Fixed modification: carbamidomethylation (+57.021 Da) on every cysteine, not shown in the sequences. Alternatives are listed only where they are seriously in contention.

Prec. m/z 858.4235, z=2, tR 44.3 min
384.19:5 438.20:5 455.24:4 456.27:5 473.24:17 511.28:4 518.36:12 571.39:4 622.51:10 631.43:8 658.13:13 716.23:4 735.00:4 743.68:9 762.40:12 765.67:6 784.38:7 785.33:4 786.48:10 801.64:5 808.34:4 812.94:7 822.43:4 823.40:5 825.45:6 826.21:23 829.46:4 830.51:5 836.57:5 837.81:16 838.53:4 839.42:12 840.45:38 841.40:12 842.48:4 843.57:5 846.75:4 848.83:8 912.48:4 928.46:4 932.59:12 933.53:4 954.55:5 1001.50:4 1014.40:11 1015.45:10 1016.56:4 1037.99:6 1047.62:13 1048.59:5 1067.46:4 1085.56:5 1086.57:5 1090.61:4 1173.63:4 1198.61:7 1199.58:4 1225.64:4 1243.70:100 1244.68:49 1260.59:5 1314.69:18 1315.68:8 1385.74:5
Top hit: NDTAAPVDGLMIQTNR
Assignment confidence: 99%
Modifications: none | Mass error: +0.9 ppm | Intensity explained: 56% | Precursor neutral mass: 1714.832 Da | Residues whose order the peaks leave open: N1-T3, P6-V7, G9-L10, Q13-R16
Identified fragments: y11 (1243.70); y11+i (1244.68); y12 (1314.69); b5 (473.24); y9 (1047.62); y12(2+) (658.13); y4 (518.36); y8 (932.59); y6 (762.40); y11(2+) (622.51); y5 (631.43); y12+i (1315.68); b12 (1198.61); b8 (784.38); b5-NH3 (456.27); b9-H2O (823.40); b4-H2O (384.19); b10 (954.55); y9+i (1048.59); y13 (1385.74); b11 (1085.56); y11-H2O (1225.64); b5-H2O (455.24); b12+i (1199.58); b11-H2O (1067.46); y8+i (933.53); b8+i (785.33)

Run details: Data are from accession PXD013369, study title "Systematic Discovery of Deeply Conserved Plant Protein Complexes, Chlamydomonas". Sample: Chlamydomonas reinhardtii. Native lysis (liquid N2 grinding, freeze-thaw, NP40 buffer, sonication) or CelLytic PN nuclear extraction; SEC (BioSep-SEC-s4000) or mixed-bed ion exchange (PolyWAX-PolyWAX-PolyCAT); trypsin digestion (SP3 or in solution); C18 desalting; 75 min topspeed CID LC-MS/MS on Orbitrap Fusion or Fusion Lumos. Sample conditions: run type: fraction series; material: whole cells; fraction: 50. Digestion: trypsin. Precursor fragmentation: CID. Fragment masses are of low resolution, good to about 0.5 m/z.